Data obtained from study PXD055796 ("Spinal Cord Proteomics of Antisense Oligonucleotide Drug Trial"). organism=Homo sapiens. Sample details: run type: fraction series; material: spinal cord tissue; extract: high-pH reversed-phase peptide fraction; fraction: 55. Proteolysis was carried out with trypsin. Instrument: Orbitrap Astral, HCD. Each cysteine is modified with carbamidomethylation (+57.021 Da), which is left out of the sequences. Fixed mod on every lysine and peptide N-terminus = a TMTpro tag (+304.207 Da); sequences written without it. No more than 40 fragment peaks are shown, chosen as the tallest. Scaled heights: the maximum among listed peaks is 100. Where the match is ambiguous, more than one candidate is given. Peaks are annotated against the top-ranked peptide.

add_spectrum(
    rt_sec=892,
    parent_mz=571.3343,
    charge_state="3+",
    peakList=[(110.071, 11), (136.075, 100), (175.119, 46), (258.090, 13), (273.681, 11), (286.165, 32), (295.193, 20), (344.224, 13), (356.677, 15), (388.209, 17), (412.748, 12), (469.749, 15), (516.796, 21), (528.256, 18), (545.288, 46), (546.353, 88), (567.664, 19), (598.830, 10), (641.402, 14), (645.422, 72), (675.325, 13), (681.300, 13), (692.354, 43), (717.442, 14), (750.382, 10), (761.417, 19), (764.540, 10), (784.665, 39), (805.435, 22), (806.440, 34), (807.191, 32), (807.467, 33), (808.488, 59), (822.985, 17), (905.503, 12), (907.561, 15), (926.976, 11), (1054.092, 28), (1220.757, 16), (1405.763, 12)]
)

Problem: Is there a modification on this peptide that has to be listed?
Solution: No, none to report.

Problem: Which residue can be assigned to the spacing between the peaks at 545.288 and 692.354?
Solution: Spacing 147.066 -> phenylalanine (F), residue mass 147.068.

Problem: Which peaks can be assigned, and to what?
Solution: 175.119 [y1] | 545.288 [y4] | 692.354 [y5] | 805.435 [y6] | 546.353 [b3] | 645.422 [b4] | 808.488 [b5] | 907.561 [b6] | 528.256 [y4-NH3] | 675.325 [y5-NH3] | 258.090 [int(PC)] | 136.075 [immonium Y]

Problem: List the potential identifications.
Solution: ALGVYVLFPCLR (confidence 99%)